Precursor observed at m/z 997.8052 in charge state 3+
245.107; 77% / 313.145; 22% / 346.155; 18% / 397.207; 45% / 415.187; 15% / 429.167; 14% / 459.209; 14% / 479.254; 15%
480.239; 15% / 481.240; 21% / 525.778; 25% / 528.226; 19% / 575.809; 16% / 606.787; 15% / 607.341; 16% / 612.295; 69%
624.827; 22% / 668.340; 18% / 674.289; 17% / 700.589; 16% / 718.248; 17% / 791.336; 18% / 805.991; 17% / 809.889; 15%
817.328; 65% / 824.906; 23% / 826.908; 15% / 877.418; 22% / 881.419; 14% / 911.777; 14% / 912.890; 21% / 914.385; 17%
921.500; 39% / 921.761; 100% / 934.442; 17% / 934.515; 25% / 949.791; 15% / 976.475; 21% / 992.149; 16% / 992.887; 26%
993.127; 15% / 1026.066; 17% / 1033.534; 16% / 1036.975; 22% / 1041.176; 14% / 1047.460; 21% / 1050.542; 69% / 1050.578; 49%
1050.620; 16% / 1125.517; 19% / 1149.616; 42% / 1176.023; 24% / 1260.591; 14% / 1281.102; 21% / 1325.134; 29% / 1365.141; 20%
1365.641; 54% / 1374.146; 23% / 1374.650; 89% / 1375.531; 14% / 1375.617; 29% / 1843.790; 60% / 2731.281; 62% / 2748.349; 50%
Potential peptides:
1. TNPIADPIVEVPDTDAMSPLVHMDSTPE, probability 90%
PTMs: none
Chemical formula: C128H203N31O47S2
Mass error: +1.6 ppm
Intensity explained: 30%
Bond coverage: 9 of 27
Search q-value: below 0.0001
Protein: Methylglutaconyl-CoA hydratase (CCNA_02251, A0A0H3CA75)
Position in protein: 2-29
Order not fixed by the main ion series: T1-P3, I4-D6, P7-V9, P12-M17, P19-S25, P27-E28
Annotated peaks:
* 346.155 = y3+
* 1125.517 = y10+
* 606.787 = y11++
* 313.145 = b3+
* 612.295 = b6+
* 921.500 = b9+
* 1050.542 = b10+
* 1149.616 = b11+
* 1374.146 = b26++
* 415.187 = y4-H2O+
* 912.890 = y17-H2O++
* 479.254 = b5-H2O+
* 480.239 = b5-NH3+
* 1033.534 = b10-NH3+
* 1365.141 = b26-H2O++
* 1365.641 = b26-NH3++
* 397.207 = internal PIAD
* 607.341 = internal PIADPI

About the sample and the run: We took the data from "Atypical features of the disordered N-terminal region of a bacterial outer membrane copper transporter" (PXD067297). The biological source of the sample is Caulobacter vibrioides NA1000. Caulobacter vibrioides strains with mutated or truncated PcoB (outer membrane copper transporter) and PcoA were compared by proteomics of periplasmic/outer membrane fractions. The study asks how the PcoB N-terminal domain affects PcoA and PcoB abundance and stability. Recorded for this sample: strain: NA1000; medium: PYE. The proteins were cleaved with trypsin. For these measurements the instrument was timsTOF Pro.